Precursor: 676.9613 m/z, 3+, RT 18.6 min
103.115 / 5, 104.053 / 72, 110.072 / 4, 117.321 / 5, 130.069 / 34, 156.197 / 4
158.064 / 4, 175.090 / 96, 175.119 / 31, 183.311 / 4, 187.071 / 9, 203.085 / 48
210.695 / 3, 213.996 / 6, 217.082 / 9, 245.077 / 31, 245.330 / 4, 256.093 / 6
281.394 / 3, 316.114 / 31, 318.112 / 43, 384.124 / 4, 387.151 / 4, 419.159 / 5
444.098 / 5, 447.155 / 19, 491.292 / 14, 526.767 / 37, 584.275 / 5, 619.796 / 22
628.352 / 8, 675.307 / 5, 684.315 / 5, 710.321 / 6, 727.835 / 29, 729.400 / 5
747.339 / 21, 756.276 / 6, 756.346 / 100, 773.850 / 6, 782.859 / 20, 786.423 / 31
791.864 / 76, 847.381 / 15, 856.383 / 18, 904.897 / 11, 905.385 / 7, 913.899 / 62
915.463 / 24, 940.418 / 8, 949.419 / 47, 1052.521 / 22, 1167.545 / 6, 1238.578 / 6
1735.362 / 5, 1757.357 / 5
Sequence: MADEAGSEADHEGTHSTKR
ID confidence: confident, 99%
Could also be: none in contention
Mods: none
Calculated mass: 2027.8603 Da
Bonds covered: 16 of 18
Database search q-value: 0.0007
From protein: Fibrinogen alpha chain (FGA, P02671)
Position in protein: 603-621
Labelled peaks: {"104.05": "imm M", "110.07": "imm H", "175.09": "a2", "175.12": "y1", "187.07": "internal AD", "203.09": "b2", "217.08": "internal SE", "245.08": "internal DE", "316.11": "internal ADE", "318.11": "b3", "387.15": "internal ADEA", "419.16": "a4", "447.16": "b4", "491.29": "y4", "526.77": "y9^2+", "584.28": "y10^2+", "619.80": "y11^2+", "628.35": "y5", "675.31": "y12-H2O^2+", "684.32": "y12^2+", "727.84": "y13^2+", "729.40": "y6", "747.34": "y14-H2O^2+", "756.35": "y14^2+", "782.86": "y15-H2O^2+", "786.42": "y7", "791.86": "y15^2+", "847.38": "y16-H2O^2+", "856.38": "y16^2+", "904.90": "y17-H2O^2+", "905.39": "y17-NH3^2+", "913.90": "y17^2+", "915.46": "y8", "940.42": "y18-H2O^2+", "949.42": "y18^2+", "1052.52": "y9", "1167.55": "y10", "1238.58": "y11"}

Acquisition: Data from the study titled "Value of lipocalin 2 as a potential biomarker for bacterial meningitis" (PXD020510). Source organism: Homo sapiens. Protein cleavage by trypsin. Acquired on Q Exactive HF.